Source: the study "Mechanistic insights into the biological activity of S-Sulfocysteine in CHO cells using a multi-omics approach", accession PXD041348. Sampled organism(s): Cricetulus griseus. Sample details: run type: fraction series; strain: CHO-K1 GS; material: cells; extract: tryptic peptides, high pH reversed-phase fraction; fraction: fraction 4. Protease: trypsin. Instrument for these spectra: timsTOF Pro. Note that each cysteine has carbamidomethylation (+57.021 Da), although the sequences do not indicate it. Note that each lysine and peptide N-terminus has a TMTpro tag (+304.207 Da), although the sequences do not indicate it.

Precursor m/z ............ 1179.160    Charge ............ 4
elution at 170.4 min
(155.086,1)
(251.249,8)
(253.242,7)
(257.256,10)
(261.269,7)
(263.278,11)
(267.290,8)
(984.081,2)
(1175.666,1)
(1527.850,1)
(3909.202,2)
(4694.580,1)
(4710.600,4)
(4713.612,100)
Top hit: GYSGKPITDIVNIGIGGSDLGPLMVTEALKPYASGGPR
Reliability: about even, 60%
Fragment annotation:
1527.85: b9
984.08: b13²⁺
4713.61: precursor